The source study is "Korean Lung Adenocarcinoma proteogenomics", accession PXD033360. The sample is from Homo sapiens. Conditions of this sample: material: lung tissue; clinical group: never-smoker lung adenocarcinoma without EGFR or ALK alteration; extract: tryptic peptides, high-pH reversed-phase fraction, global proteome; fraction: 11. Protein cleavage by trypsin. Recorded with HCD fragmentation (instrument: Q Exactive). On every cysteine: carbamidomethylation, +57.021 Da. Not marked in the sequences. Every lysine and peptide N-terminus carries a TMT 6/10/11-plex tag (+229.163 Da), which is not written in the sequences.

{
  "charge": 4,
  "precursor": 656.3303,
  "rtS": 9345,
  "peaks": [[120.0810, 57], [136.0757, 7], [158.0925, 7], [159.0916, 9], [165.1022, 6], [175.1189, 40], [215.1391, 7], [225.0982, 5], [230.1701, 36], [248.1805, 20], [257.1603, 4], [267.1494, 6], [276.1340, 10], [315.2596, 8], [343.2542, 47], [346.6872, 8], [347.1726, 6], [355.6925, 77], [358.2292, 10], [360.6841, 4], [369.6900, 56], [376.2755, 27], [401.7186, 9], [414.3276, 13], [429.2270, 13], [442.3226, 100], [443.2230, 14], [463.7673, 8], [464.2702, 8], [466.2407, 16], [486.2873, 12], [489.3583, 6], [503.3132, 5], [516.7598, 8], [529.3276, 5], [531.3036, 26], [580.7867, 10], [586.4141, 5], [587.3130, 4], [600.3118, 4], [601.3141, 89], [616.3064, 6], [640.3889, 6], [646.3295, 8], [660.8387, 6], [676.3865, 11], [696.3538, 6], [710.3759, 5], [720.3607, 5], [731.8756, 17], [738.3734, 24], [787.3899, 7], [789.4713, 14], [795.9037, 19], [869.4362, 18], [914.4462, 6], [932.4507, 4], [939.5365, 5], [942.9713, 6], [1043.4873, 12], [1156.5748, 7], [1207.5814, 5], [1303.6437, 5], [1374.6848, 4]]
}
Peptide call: QQDHFFQAAFLEERDAWVR - 0.99
Modified residues: only the fixed ones
Molecular formula: C117[13C]4H173N32[15N]O33
Precursor error: -2.2 ppm
Cleavages seen: 14 of 18
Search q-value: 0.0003
Neutral mass: 2621.292 Da
Identified fragments:
m/z 175.1189: y1+
m/z 531.3036: y4+
m/z 646.3295: y5+
m/z 401.7186: y6++
m/z 466.2407: y7++
m/z 660.8387: y10++
m/z 696.3538: y11++
m/z 731.8756: y12++
m/z 795.9037: y13++
m/z 869.4362: y14++
m/z 942.9713: y15++
m/z 358.2292: b1+
m/z 486.2873: b2+
m/z 601.3141: b3+
m/z 738.3734: b4+
m/z 369.6900: b4++
m/z 443.2230: b5++
m/z 516.7598: b6++
m/z 580.7867: b7++
m/z 616.3064: b8++
m/z 158.0925: y1-NH3+
m/z 257.1603: y2-NH3+
m/z 914.4462: y7-NH3+
m/z 1043.4873: y8-NH3+
m/z 1156.5748: y9-NH3+
m/z 1303.6437: y10-NH3+
m/z 1374.6848: y11-NH3+
m/z 787.3899: y13-NH3++
m/z 720.3607: b4-H2O+
m/z 360.6841: b4-H2O++
m/z 710.3759: a4+
m/z 276.1340: internal-FQ
m/z 347.1726: internal-FQA
m/z 120.0810: immonium F
m/z 159.0916: immonium W
m/z 230.1701: tag ion